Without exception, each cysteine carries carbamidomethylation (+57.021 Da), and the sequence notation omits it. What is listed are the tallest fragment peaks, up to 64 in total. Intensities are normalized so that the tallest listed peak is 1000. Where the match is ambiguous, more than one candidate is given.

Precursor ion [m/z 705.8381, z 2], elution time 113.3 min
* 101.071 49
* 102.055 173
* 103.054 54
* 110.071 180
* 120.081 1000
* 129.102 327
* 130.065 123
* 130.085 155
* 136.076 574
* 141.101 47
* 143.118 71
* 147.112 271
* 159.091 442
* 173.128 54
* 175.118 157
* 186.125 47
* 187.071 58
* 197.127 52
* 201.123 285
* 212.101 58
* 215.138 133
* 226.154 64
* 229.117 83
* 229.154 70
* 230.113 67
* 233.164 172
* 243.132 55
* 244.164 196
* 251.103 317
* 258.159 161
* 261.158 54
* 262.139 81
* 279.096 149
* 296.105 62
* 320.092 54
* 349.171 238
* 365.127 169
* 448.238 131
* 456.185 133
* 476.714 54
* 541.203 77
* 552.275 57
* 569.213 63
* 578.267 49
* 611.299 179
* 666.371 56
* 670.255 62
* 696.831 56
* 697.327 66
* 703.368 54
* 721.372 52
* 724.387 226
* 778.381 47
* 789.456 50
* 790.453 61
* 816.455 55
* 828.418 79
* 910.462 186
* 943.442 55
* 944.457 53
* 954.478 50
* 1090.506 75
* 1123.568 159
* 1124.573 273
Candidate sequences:
* QEGWWLYVSDK	99%
Modified residues: none
Chemical formula: C67H91N15O19
Error: +0.1 ppm
Intensity explained: 37%
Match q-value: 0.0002
Neutral mass: 1409.662 Da
Order taken from the database: Q1-W4
Marked peaks:
101.07: a(1)
102.06: immonium E
129.10: y(1)-H2O
130.09: y(1)-NH3
136.08: immonium Y
147.11: y(1)
159.09: immonium W
230.11: a(2)
262.14: y(2)
349.17: y(3)
448.24: y(4)
611.30: y(5)
670.26: b(5)-NH3
696.83: p-H2O²⁺
697.33: p-NH3²⁺
724.39: y(6)
910.46: y(7)

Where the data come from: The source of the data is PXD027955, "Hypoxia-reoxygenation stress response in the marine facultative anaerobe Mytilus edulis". Source species: Mytilus edulis. Recorded for this sample: material: digestive gland mitochondria; extract: phosphoprotein enrichment; treatment: hypoxia-reoxygenation (10 min anoxia, 15 min reoxygenation). Enzymatic digestion was performed using trypsin. Note that the instrument was Q Exactive.